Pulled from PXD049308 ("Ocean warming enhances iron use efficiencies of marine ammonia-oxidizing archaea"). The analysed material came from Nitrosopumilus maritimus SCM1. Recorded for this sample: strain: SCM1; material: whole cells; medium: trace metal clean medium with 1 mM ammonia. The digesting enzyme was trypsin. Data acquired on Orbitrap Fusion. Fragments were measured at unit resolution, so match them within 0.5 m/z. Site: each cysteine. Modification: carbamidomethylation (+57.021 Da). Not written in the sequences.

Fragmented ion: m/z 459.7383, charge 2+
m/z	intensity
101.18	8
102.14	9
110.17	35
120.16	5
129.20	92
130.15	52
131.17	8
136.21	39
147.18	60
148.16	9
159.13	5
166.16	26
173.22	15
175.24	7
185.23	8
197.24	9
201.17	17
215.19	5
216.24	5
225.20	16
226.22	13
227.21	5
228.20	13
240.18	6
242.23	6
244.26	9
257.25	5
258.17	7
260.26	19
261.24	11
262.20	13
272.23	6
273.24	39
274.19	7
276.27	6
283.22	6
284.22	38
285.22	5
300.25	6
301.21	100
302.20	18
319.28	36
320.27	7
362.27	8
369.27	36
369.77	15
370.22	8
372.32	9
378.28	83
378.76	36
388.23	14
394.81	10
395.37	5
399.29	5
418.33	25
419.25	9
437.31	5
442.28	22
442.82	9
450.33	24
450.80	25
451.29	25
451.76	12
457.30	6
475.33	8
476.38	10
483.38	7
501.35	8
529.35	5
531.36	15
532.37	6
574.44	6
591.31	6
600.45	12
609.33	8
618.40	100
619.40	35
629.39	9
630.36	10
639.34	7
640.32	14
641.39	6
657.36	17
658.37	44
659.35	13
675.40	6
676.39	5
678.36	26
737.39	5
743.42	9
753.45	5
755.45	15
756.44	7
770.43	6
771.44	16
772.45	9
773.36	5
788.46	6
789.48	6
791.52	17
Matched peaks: [(147.18, "y1 +K"), (262.20, "y2 +D"), (319.28, "y3 +G"), (418.33, "y4 +V"), (531.36, "y5 +L"), (618.40, "y6 +S"), (755.45, "y7 +H"), (378.28, "y7++"), (301.21, "b2 +YH"), (388.23, "b3 +S"), (501.35, "b4 +L"), (657.36, "b6 +VG"), (129.20, "y1-H2O"), (737.39, "y7-H2O"), (283.22, "b2-H2O"), (483.38, "b4-H2O"), (639.34, "b6-H2O"), (273.24, "a2"), (600.45, "b5 or y6-H2O"), (450.80, "precursor-H2O++"), (110.17, "imm(H)"), (419.25, "y4 13C"), (532.37, "y5 13C"), (619.40, "y6 13C"), (756.44, "y7 13C")]
Top candidate: YHSLVGDK (prob. 99%)
Modified residues: none | Chemical formula: C41H63N11O13 | Theoretical neutral mass: 917.4607 Da | Precursor mass error: +1.5 ppm | Explained intensity: 46% | Bonds covered: 7 of 7 | Protein: anthranilate synthase (Nmar_0912, A9A297) | Residues whose order the peaks leave open: none